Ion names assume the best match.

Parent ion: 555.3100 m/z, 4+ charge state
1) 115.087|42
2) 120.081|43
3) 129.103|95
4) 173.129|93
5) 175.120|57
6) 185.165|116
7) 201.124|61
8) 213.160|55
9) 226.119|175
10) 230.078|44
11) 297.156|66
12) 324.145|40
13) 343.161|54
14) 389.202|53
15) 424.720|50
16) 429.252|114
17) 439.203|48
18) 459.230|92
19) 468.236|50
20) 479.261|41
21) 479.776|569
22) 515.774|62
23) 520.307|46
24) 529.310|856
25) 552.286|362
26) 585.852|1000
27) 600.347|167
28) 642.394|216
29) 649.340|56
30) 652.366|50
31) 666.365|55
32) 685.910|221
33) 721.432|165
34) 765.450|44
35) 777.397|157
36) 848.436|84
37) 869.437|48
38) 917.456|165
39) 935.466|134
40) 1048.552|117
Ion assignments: 173.129: int. SI-CO; 175.120: y(1); 185.165: int. LV-CO; 201.124: int. SI; 213.160: int. LV; 226.119: int. PQ; 297.156: int. PQA; 389.202: b(6)²⁺; 424.720: b(7)²⁺; 429.252: y(8)²⁺; 439.203: b(3); 459.230: b(8)-H2O²⁺; 468.236: b(8)²⁺; 479.776: y(9)²⁺; 515.774: b(9)-H2O²⁺; 520.307: y(10)-H2O²⁺; 529.310: y(10)²⁺; 552.286: b(4); 585.852: y(11)²⁺; 600.347: y(6); 642.394: y(12)²⁺; 649.340: b(5); 685.910: y(13)²⁺; 721.432: y(14)²⁺; 777.397: b(6); 848.436: b(7); 917.456: b(8)-H2O; 935.466: b(8); 1048.552: b(9)
Match: KYM[Oxidation]LPQASILVTTRPSAIGR
Estimated probability: 90%
Other candidates: none
Elemental formula: C98H168N28O28S | Precursor mass error: -8.8 ppm | Measured neutral mass: 2217.211 Da

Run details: This sample is of Homo sapiens origin. The enzyme used for digestion was trypsin. Fragmentation mode: HCD.